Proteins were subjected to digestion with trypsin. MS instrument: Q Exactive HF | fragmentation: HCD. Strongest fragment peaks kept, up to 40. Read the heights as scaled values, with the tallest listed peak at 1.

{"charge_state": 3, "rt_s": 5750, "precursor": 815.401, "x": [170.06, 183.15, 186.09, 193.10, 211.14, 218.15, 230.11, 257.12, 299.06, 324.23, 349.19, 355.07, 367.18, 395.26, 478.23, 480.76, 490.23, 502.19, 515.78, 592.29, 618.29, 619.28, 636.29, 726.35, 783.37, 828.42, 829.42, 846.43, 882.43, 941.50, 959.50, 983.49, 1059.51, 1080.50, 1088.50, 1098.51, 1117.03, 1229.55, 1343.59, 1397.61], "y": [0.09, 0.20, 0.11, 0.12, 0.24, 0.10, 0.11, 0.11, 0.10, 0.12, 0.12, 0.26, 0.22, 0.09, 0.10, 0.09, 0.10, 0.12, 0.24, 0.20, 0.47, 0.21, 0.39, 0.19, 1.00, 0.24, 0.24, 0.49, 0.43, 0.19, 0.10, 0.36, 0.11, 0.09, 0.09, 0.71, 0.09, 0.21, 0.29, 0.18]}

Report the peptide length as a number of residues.
A total of 23 residues.

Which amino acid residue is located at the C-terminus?
It is lysine (K).

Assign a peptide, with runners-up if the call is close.
QTYSGVPIIAANMDTVGTFEMAK, 0.99

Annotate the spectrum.
- y2, 218.15
- y3, 349.19
- y4, 478.23
- y6, 726.35
- y7, 783.37
- y8, 882.43
- y10, 1098.51
- y11, 1229.55
- y12, 1343.59
- b2, 230.11
- b6, 636.29
- b8, 846.43
- y10-H2O, 1080.50
- y13-NH3, 1397.61
- b6-H2O, 618.29
- b8-H2O, 828.42
- b9-H2O, 941.50
- internal-PI-CO, 183.15
- internal-AN, 186.09
- internal-PI, 211.14
- internal-AAN, 257.12
- internal-PII, 324.23
- internal-PIIA, 395.26
- b8-H2O isotope, 829.42

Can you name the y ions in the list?
y2, y3, y4, y6, y7, y8, y10, y11 and y12.

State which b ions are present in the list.
b2, b6 and b8.

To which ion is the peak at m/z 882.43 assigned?
At m/z 882.43 the ion is y8, which denotes the last 8 residues (VGTFEMAK), charge 1+.

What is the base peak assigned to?
Ion: y7. m/z: 783.37. Corresponds to the last 7 residues (GTFEMAK), charge 1+.